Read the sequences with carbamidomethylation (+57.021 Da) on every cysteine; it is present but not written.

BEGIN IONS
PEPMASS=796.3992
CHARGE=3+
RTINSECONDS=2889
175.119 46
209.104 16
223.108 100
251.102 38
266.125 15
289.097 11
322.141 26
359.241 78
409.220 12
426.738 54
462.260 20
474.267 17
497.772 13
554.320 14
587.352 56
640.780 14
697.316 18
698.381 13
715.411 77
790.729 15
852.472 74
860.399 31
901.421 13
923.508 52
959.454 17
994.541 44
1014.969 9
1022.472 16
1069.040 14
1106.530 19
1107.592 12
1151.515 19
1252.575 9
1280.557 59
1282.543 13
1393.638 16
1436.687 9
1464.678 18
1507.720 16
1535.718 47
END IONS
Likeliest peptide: SYAAGRWTEEELAAHQLDALR
Match confidence: near certain, 99%
Other candidates: none close
Modifications: none
Chemical formula: C104H159N31O34
Theoretical neutral mass: 2386.1666 Da
Error: +3.9 ppm
Bonds covered: 13 of 20
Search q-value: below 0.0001
Observed mass: 2386.176 Da
Order taken from the database: S1-Y2, A4-E9, A19-L20
Ion assignments:
223.108  a2
359.241  y3
715.411  y6
852.472  y7
1280.557  b11
587.352  y5
426.738  y7++
923.508  y8
1535.718  b14
175.119  y1
994.541  y9
251.102  b2
322.141  b3
462.260  y8++
1151.515  b10
1464.678  b13
697.316  b12++
474.267  y4
1507.720  a14
1022.472  b9
209.104  AH internal
1393.638  b12
266.125  HQ internal
790.729  prec-NH3+++
640.780  b11++
554.320  y10++
1069.040  y19++
497.772  y9++
698.381  y6-NH3
1014.969  b18++
1436.687  a13

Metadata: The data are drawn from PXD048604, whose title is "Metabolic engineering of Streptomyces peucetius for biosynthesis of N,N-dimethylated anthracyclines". Sample organism: Streptomyces peucetius subsp. caesius. Digested with trypsin. Instrument = Q Exactive HF; fragmentation = HCD.